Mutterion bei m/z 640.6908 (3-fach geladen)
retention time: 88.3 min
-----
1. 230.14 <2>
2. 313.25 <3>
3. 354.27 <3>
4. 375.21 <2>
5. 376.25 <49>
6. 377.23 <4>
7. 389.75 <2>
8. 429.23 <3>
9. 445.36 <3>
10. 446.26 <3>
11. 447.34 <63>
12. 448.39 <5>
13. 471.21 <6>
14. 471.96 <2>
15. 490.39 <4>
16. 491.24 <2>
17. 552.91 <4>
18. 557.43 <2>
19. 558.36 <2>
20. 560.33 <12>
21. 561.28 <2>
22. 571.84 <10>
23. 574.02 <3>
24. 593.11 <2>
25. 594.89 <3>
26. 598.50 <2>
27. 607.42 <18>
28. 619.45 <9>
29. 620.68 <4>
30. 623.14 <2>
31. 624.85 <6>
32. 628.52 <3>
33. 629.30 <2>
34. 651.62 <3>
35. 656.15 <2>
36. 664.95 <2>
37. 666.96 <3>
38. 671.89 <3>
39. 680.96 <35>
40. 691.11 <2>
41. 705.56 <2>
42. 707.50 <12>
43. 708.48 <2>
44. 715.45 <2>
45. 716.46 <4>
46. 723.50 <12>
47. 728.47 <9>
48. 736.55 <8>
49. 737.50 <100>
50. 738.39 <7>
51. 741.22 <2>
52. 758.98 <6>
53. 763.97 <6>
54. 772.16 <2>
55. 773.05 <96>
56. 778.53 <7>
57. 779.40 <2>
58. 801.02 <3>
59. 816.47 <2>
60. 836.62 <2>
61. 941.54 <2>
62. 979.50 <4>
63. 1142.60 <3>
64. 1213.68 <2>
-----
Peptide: K[TMT6plex]SEIEYYAM[Oxidation]LAK[TMT6plex] (prob. 85%); [TMT6plex]-KSEIEYYAM[Oxidation]LAK[TMT6plex] (prob. 10%)
The peaks do not settle the modification site.
Mods: a TMT 6/10/11-plex tag on K1, oxidation on M9 and a TMT 6/10/11-plex tag on K12
Precursor mass error: +1.3 ppm
Share of listed intensity explained: 78%
From protein: Large ribosomal subunit protein eL30 (RPL30, P62888)
Protein positions: 57-68
Organism: Homo sapiens
Precursor neutral mass: 1919.051 Da
Residues whose order the peaks leave open: K1-S2, E3-E5
Peak assignments for the first candidate:
354.27 → y4^2
376.25 → y1
377.23 → y1+i
389.75 → y5^2
445.36 → b2
447.34 → y2
448.39 → y2+i
471.21 → y6^2
490.39 → b6^2
552.91 → y7^2
560.33 → y3
561.28 → y3+i
571.84 → b7^2
607.42 → b8^2
680.96 → b9^2
707.50 → y4
708.48 → y4+i
728.47 → b10-H2O^2
737.50 → b10^2
773.05 → b11^2
778.53 → y5
779.40 → y5+i
816.47 → b5
941.54 → y6
979.50 → b6
1142.60 → b7
1213.68 → b8

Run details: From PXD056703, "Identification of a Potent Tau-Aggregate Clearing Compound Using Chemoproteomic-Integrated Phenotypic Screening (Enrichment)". Derived from Homo sapiens. Sample details: strain: SH-SY5Y; material: cell lysate; extract: streptavidin enrichment of probe-labelled proteins. Protease for the digest: trypsin. The peptide ions were fragmented by CID; the mass spectrometer was Orbitrap Fusion Lumos. Fragment tolerance: 0.5 m/z.